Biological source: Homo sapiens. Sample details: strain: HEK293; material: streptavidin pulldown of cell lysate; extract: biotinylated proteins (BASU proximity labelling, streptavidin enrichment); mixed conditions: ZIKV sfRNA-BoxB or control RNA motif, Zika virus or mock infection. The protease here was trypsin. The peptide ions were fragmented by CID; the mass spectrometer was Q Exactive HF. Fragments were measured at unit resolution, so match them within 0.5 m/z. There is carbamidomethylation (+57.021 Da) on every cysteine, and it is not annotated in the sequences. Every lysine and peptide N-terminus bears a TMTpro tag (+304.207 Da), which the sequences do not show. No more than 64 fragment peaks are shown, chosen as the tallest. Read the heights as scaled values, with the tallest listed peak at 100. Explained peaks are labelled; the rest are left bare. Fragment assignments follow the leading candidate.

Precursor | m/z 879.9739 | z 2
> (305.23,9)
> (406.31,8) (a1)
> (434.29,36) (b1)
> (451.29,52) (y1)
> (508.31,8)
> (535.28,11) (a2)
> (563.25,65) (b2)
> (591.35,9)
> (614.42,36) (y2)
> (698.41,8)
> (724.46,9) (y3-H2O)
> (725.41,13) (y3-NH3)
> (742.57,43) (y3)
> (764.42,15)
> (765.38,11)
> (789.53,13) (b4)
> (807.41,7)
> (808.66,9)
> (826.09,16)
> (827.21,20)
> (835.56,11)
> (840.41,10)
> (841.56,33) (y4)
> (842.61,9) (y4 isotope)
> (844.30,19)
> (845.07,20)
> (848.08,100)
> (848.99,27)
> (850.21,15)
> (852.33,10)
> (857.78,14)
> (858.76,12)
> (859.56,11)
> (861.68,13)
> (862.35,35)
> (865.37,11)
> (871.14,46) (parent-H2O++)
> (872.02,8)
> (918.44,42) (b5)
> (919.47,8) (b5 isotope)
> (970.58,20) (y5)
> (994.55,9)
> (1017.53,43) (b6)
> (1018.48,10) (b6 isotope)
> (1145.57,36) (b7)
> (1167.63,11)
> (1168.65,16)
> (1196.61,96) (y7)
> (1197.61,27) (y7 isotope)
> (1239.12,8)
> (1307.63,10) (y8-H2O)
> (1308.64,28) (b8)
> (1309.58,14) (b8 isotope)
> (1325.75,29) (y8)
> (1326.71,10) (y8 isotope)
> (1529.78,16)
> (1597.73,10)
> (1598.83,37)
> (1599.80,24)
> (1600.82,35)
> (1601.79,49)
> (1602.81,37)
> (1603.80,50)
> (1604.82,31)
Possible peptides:
1) EEPEEVQYK (high, 99%)
Mods: only the fixed ones
Monoisotopic mass: 1757.9333 Da
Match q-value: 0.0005
Protein match: Focadhesin (FOCAD, Q5VW36)
Observed mass: 1757.933 Da